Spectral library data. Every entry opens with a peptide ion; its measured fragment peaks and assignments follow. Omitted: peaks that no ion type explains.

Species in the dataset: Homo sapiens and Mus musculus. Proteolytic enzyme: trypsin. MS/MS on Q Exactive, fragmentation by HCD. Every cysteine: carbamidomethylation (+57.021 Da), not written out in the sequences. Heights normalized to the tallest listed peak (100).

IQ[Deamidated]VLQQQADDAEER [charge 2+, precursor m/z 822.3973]
(101.071 10) [immonium Q], (102.055 3) [immonium E]
(175.119 18) [y1], (185.165 9) [int(VL-CO)]
(201.124 5) [int(Q[Deamidated]V-CO)], (213.160 9) [int(VL)]
(215.139 21) [a2], (225.123 4) [b2-H2O]
(229.118 4) [int(Q[Deamidated]V)], (242.150 25) [int(LQ)]
(243.134 100) [b2], (257.124 9) [int(QQ)]
(304.162 18) [y2], (324.190 4) [b3-H2O]
(341.219 13) [int(VLQ)], (342.202 67) [b3]
(370.209 6) [int(LQQ)], (427.291 5) [a4]
(433.204 6) [y3], (455.288 9) [b4]
(504.241 18) [y4], (522.224 3) [y9-H2O^2]
(586.253 11) [y10-H2O^2], (619.268 16) [y5]
(734.295 16) [y6], (805.331 29) [y7]
(915.379 4) [y8-H2O], (916.368 8) [y8-NH3]
(933.393 27) [y8], (1043.444 6) [y9-H2O]
(1044.427 16) [y9-NH3], (1061.450 32) [y9]
(1171.507 4) [y10-H2O], (1172.483 15) [y10-NH3]
(1189.510 25) [y10], (1302.595 16) [y11]
(1401.670 6) [y12]
Confidence in the match: strong, 95%